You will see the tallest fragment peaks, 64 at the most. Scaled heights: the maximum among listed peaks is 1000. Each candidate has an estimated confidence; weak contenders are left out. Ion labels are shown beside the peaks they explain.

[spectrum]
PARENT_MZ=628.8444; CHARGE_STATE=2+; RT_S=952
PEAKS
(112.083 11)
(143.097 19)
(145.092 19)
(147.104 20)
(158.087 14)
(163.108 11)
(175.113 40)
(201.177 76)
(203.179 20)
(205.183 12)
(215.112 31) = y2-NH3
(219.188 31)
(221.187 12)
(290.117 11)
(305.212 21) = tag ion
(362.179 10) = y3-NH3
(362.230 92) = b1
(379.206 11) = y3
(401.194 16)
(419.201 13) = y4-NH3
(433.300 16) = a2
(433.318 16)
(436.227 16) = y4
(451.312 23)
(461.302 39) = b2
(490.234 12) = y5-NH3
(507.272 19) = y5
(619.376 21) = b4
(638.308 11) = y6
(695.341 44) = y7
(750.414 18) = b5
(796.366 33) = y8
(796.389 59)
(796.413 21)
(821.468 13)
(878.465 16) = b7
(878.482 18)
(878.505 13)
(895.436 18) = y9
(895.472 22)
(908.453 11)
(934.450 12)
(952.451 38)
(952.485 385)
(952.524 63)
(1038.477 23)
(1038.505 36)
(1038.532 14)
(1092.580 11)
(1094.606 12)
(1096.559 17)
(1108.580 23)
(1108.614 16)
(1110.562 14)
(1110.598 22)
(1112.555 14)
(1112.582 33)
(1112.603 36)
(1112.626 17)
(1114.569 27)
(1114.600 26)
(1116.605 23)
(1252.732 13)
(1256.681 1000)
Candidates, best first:
1. [iTRAQ8plex]-GVTGMAGFGR - 90%
Elemental formula: C47[13C]7H89N16[15N]O15S | Calculated mass: 1255.6650 Da | Error: +7.4 ppm | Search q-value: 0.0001 | Measured neutral mass: 1255.674 Da | Stretches of unproven order: F8-R10

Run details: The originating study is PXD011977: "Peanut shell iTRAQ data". The biological source of the sample is Arachis hypogaea. Experimental condition: run type: fraction series; material: shell; extract: high-pH reversed-phase peptide fraction; itraq channels: mixed treatment conditions. Protease for the digest: trypsin. The spectra were recorded on TripleTOF 5600.